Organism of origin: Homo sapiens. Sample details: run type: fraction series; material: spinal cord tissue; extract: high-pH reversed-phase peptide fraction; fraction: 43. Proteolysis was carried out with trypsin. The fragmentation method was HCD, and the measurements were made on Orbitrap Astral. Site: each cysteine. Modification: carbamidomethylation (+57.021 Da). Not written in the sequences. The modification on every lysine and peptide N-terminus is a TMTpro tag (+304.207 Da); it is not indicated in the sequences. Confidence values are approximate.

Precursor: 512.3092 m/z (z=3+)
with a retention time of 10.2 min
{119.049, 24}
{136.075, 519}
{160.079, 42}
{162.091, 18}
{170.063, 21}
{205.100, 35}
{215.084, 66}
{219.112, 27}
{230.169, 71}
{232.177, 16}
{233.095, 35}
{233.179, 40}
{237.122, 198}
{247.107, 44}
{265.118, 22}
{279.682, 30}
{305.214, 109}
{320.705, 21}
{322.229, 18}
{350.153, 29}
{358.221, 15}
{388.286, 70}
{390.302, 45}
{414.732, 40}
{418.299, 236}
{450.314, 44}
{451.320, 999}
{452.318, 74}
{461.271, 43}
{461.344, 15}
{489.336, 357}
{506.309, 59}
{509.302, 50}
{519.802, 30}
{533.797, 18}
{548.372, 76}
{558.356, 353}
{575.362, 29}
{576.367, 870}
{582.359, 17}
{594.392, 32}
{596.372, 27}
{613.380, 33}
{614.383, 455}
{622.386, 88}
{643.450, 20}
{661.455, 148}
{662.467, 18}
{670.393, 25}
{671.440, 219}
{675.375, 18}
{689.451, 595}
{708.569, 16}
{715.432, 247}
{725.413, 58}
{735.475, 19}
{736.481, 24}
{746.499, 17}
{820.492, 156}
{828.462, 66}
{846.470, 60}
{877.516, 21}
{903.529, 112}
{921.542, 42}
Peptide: LASLMTYK
Conf.: confident
Modifications: only the fixed ones
Calculated monoisotopic mass: 1533.9086 Da
Error: -1.8 ppm
Bond coverage: 7 of 7
Neutral mass: 1533.906 Da
Cleavage: one end was not made by the enzyme
Residues whose order the peaks leave open: none
Assignments: y1 451.320 | y2 614.383 | y3 715.432 | y3++ 358.221 | y4 846.470 | b1 418.299 | b2 489.336 | b3 576.367 | b4 689.451 | b5 820.492 | b6 921.542 | y2-H2O 596.372 | y4-H2O 828.462 | y4-H2O++ 414.732 | b3-H2O 558.356 | b4-H2O 671.440 | b6-H2O 903.529 | a1 390.302 | a2 461.344 | a3 548.372 | a4 661.455 | precursor-H2O+++ 506.309 | internal-MT-CO 205.100 | internal-MT-H2O 215.084 | internal-MT 233.095 | internal-TY-CO 237.122 | internal-TY-H2O 247.107 | internal-TY 265.118 | immonium Y 136.075 | cleaved tag 305.214